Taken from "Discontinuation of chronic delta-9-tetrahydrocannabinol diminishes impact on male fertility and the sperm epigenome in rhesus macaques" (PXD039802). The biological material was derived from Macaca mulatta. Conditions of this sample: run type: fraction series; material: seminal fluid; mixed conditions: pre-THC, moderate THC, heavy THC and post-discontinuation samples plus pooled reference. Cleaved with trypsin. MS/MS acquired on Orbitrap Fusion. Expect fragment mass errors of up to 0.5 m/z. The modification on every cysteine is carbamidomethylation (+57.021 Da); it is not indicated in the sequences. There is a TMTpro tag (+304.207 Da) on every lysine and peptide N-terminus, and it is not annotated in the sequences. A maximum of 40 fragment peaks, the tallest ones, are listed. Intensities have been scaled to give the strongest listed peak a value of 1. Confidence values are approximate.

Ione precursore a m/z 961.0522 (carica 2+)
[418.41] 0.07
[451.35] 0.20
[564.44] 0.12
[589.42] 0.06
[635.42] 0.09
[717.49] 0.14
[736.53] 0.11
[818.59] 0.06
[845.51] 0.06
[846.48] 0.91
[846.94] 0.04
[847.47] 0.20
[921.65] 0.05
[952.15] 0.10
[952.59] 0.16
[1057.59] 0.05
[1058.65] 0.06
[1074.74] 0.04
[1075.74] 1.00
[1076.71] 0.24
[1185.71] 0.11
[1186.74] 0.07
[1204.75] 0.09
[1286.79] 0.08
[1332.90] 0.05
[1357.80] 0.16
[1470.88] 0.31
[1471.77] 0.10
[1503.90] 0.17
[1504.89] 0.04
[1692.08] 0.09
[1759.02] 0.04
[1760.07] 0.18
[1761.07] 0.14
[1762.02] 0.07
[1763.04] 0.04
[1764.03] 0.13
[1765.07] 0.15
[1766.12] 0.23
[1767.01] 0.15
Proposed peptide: LGNQEPGGQTALK (prob. 99%)
Modified residues: only the fixed ones
Molecular formula: C71[13C]14H143N19[15N]4O26
Calculated mass: 1920.0926 Da
Matched intensity: 71%
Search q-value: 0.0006
Neutral mass: 1920.090 Da
Order not shown by the fragments: G2-N3, P6-G7
Peaks accounted for:
b1	418.41
y1	451.35
y2	564.44
b3	589.42
y3	635.42
b4	717.49
y4	736.53
a5	818.59
b5	846.48
y6	921.65
precursor-H2O^2+	952.15
b8	1057.59
y8-NH3	1058.65
y8	1075.74
y8 iso1	1076.71
b9	1185.71
y9	1204.75
b10	1286.79
y10	1332.90
b11	1357.80
b12	1470.88
b12 iso1	1471.77
y12	1503.90
y12 iso1	1504.89